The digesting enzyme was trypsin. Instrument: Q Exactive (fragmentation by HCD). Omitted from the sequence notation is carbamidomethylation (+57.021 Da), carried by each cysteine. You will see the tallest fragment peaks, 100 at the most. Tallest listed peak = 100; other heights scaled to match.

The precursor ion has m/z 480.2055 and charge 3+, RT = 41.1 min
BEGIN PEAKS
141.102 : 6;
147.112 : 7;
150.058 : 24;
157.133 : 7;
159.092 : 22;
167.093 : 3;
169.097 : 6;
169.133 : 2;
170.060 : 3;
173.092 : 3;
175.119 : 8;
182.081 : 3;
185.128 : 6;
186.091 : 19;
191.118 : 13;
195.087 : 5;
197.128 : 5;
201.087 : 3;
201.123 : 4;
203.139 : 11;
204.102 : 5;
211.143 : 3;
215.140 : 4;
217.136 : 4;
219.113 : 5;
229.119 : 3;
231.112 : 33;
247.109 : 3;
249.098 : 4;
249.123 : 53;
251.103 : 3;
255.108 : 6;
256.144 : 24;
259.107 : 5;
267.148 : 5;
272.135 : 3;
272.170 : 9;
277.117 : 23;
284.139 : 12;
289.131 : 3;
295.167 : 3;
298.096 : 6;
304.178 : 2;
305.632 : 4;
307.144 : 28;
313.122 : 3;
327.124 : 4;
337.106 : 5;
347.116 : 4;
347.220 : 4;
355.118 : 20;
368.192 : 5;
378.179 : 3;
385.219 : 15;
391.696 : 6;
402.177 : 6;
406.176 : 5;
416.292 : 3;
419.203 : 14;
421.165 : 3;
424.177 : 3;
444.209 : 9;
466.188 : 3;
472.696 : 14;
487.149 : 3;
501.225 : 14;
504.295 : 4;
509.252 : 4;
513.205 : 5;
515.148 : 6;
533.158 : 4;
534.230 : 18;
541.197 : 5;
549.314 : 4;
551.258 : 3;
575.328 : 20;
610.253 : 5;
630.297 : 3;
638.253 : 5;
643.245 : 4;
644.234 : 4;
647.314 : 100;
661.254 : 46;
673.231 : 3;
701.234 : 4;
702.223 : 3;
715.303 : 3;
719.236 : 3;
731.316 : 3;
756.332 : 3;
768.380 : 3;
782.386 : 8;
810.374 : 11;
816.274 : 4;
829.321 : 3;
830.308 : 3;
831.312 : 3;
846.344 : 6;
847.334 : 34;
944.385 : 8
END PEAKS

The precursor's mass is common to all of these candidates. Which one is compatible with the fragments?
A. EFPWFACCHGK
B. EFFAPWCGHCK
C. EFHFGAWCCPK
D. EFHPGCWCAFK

EFFAPWCGHCK, choice B. Matched b and y ions by option: 4 for A, 10 for B, 2 for C and 2 for D.

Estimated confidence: 0.99
Fragment matches: a2 249.12, y5 661.25, y6 847.33, y2 307.14, b2 277.12, imm. W 159.09, CGH internal 355.12, y7(2+) 472.70, y4 501.23, y3 444.21, y7 944.39, y1 147.11, CGHC internal 515.15, WCGH internal 541.20, b3-H2O 406.18, b2-H2O 259.11, PWCGH internal 638.25, y5-NH3 644.23, y6(2+) 424.18, y2-H2O 289.13, y6-NH3 isotope 831.31, y6-NH3 830.31